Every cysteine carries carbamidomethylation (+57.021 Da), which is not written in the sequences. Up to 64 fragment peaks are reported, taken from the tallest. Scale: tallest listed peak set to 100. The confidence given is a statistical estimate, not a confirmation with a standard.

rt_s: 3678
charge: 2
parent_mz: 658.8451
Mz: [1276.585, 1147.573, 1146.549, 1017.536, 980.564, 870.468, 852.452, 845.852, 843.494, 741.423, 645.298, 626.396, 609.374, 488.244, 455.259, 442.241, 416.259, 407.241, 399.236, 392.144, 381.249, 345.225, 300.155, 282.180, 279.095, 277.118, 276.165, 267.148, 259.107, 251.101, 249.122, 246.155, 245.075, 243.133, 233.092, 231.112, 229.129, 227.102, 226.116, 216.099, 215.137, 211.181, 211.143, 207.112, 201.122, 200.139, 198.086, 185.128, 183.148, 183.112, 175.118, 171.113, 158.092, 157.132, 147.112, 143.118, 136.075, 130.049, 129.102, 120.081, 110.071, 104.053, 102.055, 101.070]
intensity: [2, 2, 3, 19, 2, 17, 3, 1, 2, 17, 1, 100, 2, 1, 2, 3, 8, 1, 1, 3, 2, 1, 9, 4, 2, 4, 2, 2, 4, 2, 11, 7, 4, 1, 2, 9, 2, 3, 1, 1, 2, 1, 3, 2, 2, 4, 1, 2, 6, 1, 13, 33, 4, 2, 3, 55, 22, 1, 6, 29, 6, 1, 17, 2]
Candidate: GLEFEDPIAVAR
Est. probability: 0.99
Lower-ranked matches: -
Mods: none; Chemical formula: C59H93N15O19; Calculated monoisotopic mass: 1315.6772 Da; Matched intensity: 80%; Cleavages seen: 9 of 11; From protein: 2',3'-cyclic-nucleotide 2'-phosphodiesterase/3'-nucleotidase (HMPREF9195_00555, A0AA87TFS9); Neutral mass: 1315.676 Da; Order not fixed by the main ion series: G1-L2, P7-I8
Fragment matches: immonium E = 102.055, immonium F = 120.081, a2+ = 143.118, IA-CO internal = 157.132, y1-NH3+ = 158.092, b2+ = 171.113, y1+ = 175.118, PI-CO internal = 183.148, IA internal = 185.128, PI internal = 211.143, LE-CO internal = 215.137, y2-NH3+ = 229.129, LE internal = 243.133, ED internal = 245.075, y2+ = 246.155, EF-CO internal = 249.122, EF-H2O internal = 259.107, EF internal = 277.118, PIA internal = 282.180, b3+ = 300.155, y3+ = 345.225, PIAV internal = 381.249, FED internal = 392.144, y4-NH3+ = 399.236, y4+ = 416.259, y6-NH3+ = 609.374, y6+ = 626.396, y7+ = 741.423, y8-H2O+ = 852.452, y8+ = 870.468, y9+ = 1017.536

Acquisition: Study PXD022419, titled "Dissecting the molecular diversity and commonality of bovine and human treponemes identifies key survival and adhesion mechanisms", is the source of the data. Conditions of this sample: material: cell pellet. Digestion enzyme: trypsin. What were the spectra measured on? Q Exactive.